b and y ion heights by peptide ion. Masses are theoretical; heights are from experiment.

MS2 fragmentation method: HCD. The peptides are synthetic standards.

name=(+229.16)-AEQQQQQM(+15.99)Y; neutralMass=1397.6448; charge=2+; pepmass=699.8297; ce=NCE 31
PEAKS
182.081; 5 y1 / 301.207; 8 b1 / 329.117; 37 y2 / 430.250; 19 b2 /
457.175; 8 y3 / 558.308; 44 b3 / 686.367; 67 b4 / 814.426; 100 b5 /
942.484; 87 b6 / 1070.543; 52 b7
$$$$

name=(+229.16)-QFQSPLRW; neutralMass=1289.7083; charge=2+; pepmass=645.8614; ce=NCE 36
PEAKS
205.097; 17 y1 / 358.229; 52 b1 / 361.198; 10 y2 / 474.282; 3 y3 /
505.297; 34 b2 / 543.817; 31 b7++ / 571.335; 23 y4 / 633.356; 61 b3 /
658.367; 20 y5 / 720.388; 100 b4 / 786.426; 17 y6 / 930.525; 33 b6 /
933.494; 59 y7
$$$$

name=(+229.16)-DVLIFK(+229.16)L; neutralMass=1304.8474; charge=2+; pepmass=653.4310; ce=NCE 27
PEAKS
345.197; 55 b1 / 444.266; 57 b2 / 489.360; 17 y2 / 557.350; 52 b3 /
587.884; 100 b6++ / 636.428; 71 y3 / 670.434; 73 b4 / 749.512; 43 y4 /
817.502; 19 b5 / 862.596; 38 y5 / 961.665; 23 y6
$$$$

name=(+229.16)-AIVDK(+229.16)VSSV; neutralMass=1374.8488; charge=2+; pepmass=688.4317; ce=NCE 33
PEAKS
205.118; 3 y2 / 301.207; 59 b1 / 414.291; 52 b2 / 493.326; 45 b5++ /
513.360; 29 b3 / 542.860; 100 b6++ / 586.376; 84 b7++ / 628.387; 97 b4 /
629.892; 64 b8++ / 748.477; 81 y5 / 863.504; 24 y6 / 962.572; 30 y7 /
1075.656; 29 y8 / 1084.713; 2 b6
$$$$

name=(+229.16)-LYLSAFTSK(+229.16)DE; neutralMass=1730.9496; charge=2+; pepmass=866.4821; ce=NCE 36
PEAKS
148.060; 9 y1 / 343.254; 100 b1 / 506.318; 78 b2 / 619.402; 40 b3 /
620.345; 7 y3 / 706.434; 32 b4 / 707.377; 24 y4 / 735.442; 14 b9++ /
777.471; 29 b5 / 792.956; 48 b10++ / 808.425; 28 y5 / 924.539; 19 b6 /
955.493; 30 y6 / 1025.587; 12 b7 / 1026.531; 25 y7 / 1112.619; 10 b8 /
1113.562; 37 y8 / 1226.647; 20 y9 / 1389.710; 23 y10
$$$$

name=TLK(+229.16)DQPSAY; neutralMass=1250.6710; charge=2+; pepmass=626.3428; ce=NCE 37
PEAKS
182.081; 30 y1 / 215.139; 10 b2 / 253.118; 15 y2 / 340.150; 6 y3 /
344.216; 5 b4++ / 408.245; 3 b5++ / 437.203; 29 y4 / 572.397; 32 b3 /
687.424; 100 b4 / 815.482; 91 b5 / 912.535; 2 b6 / 999.567; 4 b7 /
1037.547; 7 y7 / 1070.604; 2 b8
$$$$

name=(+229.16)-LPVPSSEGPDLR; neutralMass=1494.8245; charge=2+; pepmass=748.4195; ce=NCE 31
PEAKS
175.119; 7 y1 / 288.203; 88 y2 / 343.254; 85 b1 / 440.307; 4 b2 /
479.235; 5 y9++ / 539.375; 23 b3 / 557.304; 17 y5 / 723.460; 2 b5 /
810.492; 3 b6 / 939.535; 11 b7 / 957.464; 22 y9 / 996.556; 3 b8 /
1056.532; 2 y10 / 1153.585; 100 y11 / 1208.636; 42 b10 / 1321.720; 3 b11
$$$$

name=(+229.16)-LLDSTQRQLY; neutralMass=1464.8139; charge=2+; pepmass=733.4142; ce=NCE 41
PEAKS
182.081; 14 y1 / 295.165; 4 y2 / 343.254; 63 b1 / 456.338; 31 b2 /
522.306; 26 b7++ / 562.291; 13 y9++ / 571.365; 100 b3 / 579.325; 10 y4 /
586.335; 9 b8++ / 642.877; 3 b9++ / 658.397; 36 b4 / 707.383; 6 y5 /
759.445; 26 b5 / 808.431; 6 y6 / 887.504; 16 b6 / 895.463; 73 y7 /
1010.490; 13 y8 / 1043.605; 3 b7 / 1123.574; 17 y9
$$$$

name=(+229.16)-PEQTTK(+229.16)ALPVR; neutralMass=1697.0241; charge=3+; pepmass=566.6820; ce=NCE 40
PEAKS
175.119; 100 y1 / 274.187; 4 y2 / 371.240; 16 y3 / 456.266; 15 b2 /
484.324; 6 y4 / 507.337; 6 y7++ / 555.361; 8 y5 / 557.861; 7 y8++ /
572.342; 43 b6++ / 584.324; 8 b3 / 607.861; 60 b7++ / 621.890; 13 y9++ /
664.403; 43 b8++ / 685.372; 5 b4 / 686.411; 6 y10++ / 712.929; 6 b9++ /
762.464; 23 b10++ / 786.419; 4 b5 / 1114.715; 4 y8
$$$$

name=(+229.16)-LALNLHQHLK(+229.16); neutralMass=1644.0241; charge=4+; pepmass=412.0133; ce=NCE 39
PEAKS
313.713; 6 y3++ / 343.254; 76 b1 / 376.276; 81 y1 / 414.291; 100 b2 /
446.284; 7 b6++ / 489.360; 47 y2 / 510.314; 2 b7++ / 527.375; 31 b3 /
626.419; 27 y3 / 641.418; 32 b4 / 754.502; 17 b5 / 891.561; 3 b6
$$$$